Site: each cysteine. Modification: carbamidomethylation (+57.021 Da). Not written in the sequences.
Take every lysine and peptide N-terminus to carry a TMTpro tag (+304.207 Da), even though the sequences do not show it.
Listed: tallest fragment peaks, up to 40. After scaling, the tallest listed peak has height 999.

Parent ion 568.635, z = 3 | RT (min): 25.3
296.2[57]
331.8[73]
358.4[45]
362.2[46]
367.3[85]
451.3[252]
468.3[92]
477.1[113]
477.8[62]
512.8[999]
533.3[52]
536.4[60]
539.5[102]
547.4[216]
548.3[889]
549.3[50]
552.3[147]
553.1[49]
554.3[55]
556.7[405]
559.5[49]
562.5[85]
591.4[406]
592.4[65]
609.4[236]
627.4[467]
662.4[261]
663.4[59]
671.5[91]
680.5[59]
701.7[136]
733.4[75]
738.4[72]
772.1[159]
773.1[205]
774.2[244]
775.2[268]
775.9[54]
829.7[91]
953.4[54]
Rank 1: ADSCSQAAGTK 99%
Modified residues: only the fixed ones | Intensity explained: 61% | Protein match: Splicing factor, arginine/serine-rich 19 (SCAF1, Q9H7N4) | Order taken from the database: A1-C4, S5-Q6
Peak annotations: {"512.8": "b7++", "548.3": "b8++", "627.4": "b10++", "591.4": "y3-H2O", "662.4": "y4-H2O", "451.3": "y1", "609.4": "y3", "552.3": "y2", "477.1": "b6++", "468.3": "b6-H2O++", "367.3": "y5-H2O++", "733.4": "y5-H2O", "738.4": "b4", "680.5": "y4", "953.4": "b6", "553.1": "y2 isotope"}

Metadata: Species sampled: Homo sapiens. Recorded for this sample: material: retina (macular punch inferior to fovea); mixed in multiplex: post-mortem interval 12 h and 18 h, 7 donors; fraction: high pH fraction 21% acetonitrile. The digestion used trypsin. Instrument: Orbitrap Eclipse (fragmentation by CID). Fragments were measured at unit resolution, so match them within 0.5 m/z.